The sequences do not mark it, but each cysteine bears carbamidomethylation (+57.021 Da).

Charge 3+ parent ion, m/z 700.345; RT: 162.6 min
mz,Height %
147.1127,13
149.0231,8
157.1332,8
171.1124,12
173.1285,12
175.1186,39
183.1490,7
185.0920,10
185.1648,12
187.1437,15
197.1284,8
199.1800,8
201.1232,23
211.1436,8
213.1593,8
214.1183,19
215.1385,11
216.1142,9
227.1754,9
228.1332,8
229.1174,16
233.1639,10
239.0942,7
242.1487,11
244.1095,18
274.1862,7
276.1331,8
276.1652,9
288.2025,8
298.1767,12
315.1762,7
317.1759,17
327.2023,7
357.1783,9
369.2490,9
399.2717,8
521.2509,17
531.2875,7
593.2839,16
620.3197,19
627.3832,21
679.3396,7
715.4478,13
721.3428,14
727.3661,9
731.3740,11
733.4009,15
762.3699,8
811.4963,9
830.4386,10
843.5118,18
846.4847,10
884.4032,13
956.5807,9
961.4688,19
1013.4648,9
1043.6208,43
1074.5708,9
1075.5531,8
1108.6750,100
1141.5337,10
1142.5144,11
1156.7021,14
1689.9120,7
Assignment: FQIQDIIVEEYQTSETR
Reliability: 90%
Theoretical neutral mass: 2098.0219 Da | Bonds covered: 7 of 16 | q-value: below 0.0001 | Protein match: Spectrin beta chain (A0A3Q0KNV9) | Organism: Schistosoma mansoni | Residues whose order the peaks leave open: F1-Q2, I3-E9, T13-E15
Peak assignments:
y1 175.1186
y5 593.2839
y6 721.3428
y7 884.4032
b6-H2O 727.3661
y2 276.1652
y8 1013.4648
b2 276.1331
Looks chimeric with: GWLSLQNVTLLR, 2+, precursor 700.41. Ions: y2 288.2025, y6 715.4478, y8 956.5807, y9 1043.6208, y10 1156.7021

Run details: Organism(s): Schistosoma mansoni. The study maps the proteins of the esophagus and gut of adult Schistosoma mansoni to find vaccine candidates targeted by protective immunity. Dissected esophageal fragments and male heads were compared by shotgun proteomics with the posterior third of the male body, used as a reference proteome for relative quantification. The proteins had been digested by trypsin.